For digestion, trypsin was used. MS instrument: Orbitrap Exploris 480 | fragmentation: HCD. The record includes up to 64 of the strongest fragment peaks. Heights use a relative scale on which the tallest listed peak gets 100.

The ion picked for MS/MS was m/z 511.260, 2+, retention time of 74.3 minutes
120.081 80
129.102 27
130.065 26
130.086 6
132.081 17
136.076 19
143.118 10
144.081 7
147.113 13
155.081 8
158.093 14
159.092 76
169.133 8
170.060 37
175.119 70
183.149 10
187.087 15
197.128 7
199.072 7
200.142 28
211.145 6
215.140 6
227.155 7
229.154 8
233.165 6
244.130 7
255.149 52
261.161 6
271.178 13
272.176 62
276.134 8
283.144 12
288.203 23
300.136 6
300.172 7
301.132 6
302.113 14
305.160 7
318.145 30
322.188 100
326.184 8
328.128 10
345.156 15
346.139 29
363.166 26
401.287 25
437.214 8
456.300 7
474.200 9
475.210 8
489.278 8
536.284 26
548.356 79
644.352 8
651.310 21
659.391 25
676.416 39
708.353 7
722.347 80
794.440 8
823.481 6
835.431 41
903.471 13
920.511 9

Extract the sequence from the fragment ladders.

Given a precursor m/z of 511.260 and a charge of 2+, the neutral mass equals 1020.505 Da.

y series | from C-terminus | start H2O + H+ (19.018):
y1 175.119: +156.101 = R
y2 322.188: +147.069 = F
y3 437.214: +115.026 = D
y4 536.284: +99.070 = V
y5 651.310: +115.026 = D
y6 722.347: +71.037 = A
y7 835.431: +113.084 = L/I
The gap from the last y ion to the whole peptide (MH+) is 186.08, which corresponds to W

The peptide WLADVDFR is the match, with a theoretical mass of 1020.503 Da. Telling L from I takes more than these masses.

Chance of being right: 0.99
Peaks accounted for: F immonium 120.08, y1-NH3 158.09, W immonium 159.09, y1 175.12, a2 272.18, b2 300.17, y2-NH3 305.16, y2 322.19, y3 437.21, y4 536.28, y5 651.31, y6 722.35, y7 835.43